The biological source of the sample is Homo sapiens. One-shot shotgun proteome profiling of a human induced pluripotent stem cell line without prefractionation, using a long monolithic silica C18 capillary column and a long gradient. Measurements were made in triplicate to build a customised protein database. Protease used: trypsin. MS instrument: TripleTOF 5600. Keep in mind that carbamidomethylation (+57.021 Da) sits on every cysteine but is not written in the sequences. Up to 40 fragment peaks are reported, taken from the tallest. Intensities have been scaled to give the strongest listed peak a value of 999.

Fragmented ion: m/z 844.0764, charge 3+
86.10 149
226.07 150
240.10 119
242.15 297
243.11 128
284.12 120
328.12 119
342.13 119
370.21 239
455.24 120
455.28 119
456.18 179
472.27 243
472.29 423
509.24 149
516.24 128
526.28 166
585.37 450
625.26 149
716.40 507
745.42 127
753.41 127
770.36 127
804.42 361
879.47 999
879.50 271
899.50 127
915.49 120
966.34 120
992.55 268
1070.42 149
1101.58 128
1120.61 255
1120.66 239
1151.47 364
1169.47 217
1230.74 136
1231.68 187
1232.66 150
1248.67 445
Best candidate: NAGATCYMNSVIQQLYMIPSIR
Reliability: 0.90
Chemical formula: C109H176N30O33S3
Calculated monoisotopic mass: 2529.2178 Da
Intensity explained: 51%
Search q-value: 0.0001
Observed mass: 2529.207 Da
Order taken from the database: N1-S10, P19-R22
Fragment matches: y7+ = 879.47; y6+ = 716.40; y5+ = 585.37; y10+ = 1248.67; y4+ = 472.29; b11-H2O+ = 1151.47; y8+ = 992.55; y9+ = 1120.61; IQQ internal = 370.21; b11+ = 1169.47; immonium L/I = 86.10; b10+ = 1070.42; b9-NH3+ = 966.34